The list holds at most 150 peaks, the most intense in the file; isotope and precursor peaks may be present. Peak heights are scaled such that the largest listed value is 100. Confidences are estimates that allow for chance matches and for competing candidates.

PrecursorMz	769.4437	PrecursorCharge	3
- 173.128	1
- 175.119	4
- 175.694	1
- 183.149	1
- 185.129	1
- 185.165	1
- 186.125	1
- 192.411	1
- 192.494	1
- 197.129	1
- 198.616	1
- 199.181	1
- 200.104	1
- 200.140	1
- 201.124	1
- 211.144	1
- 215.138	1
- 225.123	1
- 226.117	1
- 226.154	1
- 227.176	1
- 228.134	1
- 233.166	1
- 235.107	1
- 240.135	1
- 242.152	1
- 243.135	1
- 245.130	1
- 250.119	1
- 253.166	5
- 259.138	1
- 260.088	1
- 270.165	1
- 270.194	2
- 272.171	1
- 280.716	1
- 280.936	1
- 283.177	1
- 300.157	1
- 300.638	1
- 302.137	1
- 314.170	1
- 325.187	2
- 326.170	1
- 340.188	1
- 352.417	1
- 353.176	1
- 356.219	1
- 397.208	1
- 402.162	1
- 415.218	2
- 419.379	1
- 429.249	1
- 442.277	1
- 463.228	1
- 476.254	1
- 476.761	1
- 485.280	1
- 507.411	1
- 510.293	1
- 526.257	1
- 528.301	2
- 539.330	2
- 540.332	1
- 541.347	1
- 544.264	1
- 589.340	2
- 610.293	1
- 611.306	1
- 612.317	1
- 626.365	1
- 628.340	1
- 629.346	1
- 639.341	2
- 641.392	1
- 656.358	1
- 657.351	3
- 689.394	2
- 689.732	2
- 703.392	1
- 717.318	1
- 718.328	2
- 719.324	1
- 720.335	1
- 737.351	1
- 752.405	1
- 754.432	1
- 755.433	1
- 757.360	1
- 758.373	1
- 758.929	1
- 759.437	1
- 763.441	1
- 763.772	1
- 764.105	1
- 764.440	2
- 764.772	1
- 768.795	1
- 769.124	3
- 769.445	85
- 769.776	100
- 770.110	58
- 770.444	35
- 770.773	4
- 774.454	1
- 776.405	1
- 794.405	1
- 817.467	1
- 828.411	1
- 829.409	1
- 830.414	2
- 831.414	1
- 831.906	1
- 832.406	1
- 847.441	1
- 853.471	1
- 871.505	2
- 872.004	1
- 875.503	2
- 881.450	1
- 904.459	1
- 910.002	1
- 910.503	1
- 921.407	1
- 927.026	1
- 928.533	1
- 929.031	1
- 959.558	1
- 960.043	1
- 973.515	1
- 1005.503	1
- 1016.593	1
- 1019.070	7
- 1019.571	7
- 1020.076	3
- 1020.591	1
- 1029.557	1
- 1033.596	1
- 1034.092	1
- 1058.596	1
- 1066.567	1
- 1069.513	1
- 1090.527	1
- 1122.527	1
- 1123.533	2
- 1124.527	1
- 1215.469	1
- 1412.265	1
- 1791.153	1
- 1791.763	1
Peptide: LRPSPERDALIQLSEIVLTR
Assignment confidence: 0.90
Theoretical neutral mass: 2305.3118 Da | Precursor mass error: -1.1 ppm | Matched intensity: 71% | Protein: All trans-polyprenyl-diphosphate synthase PDSS1 (PDSS1, Q5T2R2) | Precursor neutral mass: 2305.309 Da | Order taken from the database: L1-R2, P3-S4, P5-D8, A9-L13, S14-E15, L18-T19
Assigned peaks: {"175.119": "y1", "817.467": "y7", "927.026": "y16^2", "1019.070": "y18^2", "270.194": "b2", "476.254": "b8^2", "853.471": "b15^2", "910.002": "b16^2", "959.558": "b17^2", "259.138": "y2-NH3", "186.125": "y3-H2O^2", "253.166": "b2-NH3", "1005.503": "b9-NH3", "763.441": "parent-H2O^3", "769.445": "parent^3", "300.157": "internal DAL", "763.772": "parent-H2O^3 M+1", "764.105": "parent-H2O^3 M+2", "764.440": "parent-H2O^3 M+3", "769.776": "parent^3 M+1", "770.110": "parent^3 M+2", "770.444": "parent^3 M+3", "910.503": "b16^2 M+1", "1019.571": "y18^2 M+1", "1020.076": "y18^2 M+2"}

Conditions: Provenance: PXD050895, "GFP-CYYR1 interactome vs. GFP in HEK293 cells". Sample: Homo sapiens. Sample conditions: strain: HEK293; material: cell lysate; extract: GFP-Trap affinity pull-down. The proteins had been digested by trypsin. The instrument was Q Exactive HF-X, and the fragmentation method was HCD.